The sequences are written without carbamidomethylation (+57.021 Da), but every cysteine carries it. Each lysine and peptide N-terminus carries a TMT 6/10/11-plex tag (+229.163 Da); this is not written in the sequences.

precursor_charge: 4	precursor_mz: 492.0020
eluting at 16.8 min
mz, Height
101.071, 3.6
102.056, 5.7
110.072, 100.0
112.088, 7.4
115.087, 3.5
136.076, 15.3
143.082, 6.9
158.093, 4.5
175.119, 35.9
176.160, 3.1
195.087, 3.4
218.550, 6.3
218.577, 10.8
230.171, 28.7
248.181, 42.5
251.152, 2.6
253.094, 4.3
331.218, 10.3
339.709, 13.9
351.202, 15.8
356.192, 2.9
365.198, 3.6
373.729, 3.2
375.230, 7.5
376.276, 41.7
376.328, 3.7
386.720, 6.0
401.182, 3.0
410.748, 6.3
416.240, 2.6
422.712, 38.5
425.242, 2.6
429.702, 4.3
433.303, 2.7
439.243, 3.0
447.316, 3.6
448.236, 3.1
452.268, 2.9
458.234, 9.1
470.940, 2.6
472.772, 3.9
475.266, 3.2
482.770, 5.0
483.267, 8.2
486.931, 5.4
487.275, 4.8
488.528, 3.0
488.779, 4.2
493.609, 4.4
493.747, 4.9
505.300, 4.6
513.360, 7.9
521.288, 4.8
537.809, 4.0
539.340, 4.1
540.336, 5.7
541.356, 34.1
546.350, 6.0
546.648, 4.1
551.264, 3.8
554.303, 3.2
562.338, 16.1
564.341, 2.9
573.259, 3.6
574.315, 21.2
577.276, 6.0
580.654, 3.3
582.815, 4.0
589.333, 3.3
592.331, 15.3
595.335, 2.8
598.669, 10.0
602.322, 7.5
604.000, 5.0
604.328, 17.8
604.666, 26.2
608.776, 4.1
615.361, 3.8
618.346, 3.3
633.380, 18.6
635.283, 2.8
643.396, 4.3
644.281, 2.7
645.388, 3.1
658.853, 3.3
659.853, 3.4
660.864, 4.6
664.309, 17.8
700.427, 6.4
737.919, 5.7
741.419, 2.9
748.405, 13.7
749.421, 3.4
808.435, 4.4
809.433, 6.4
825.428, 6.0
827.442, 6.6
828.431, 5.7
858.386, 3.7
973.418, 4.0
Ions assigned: 102.056 -> imm E, 110.072 -> imm H, 112.088 -> imm R-NH3, 158.093 -> y1-NH3, 175.119 -> y1, 230.171 -> tag ion, 331.218 -> b1, 339.709 -> b4 2+, 375.230 -> b5 2+, 401.182 -> y6 2+, 410.748 -> b6 2+, 429.702 -> y7 2+, 448.236 -> y3, 513.360 -> a3, 541.356 -> b3, 554.303 -> b9 2+, 573.259 -> y10 2+, 577.276 -> y4, 582.815 -> b10 2+, 608.776 -> y11 2+, 635.283 -> y12-H2O 2+, 644.281 -> y12 2+, 664.309 -> y5, 858.386 -> y7, 973.418 -> y8
Candidate: TPIHAAATN[Deamidated]GHSECLR, high, 99%
Formula: C79[13C]4H134N25[15N]O27S
Calculated monoisotopic mass: 1963.9737 Da
Precursor mass error: +2.6 ppm
Intensity explained: 36%
Backbone bonds with an ion: 12 of 15
Measured neutral mass: 1963.979 Da

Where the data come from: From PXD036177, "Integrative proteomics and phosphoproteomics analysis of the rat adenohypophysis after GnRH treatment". Sample origin: Rattus norvegicus. The sample: material: adenohypophysis; multiplexed conditions: negative control and GnRH (gonadorelin) treated. Peptides were generated by digestion with trypsin. Note that the data were acquired on Q Exactive HF with HCD fragmentation.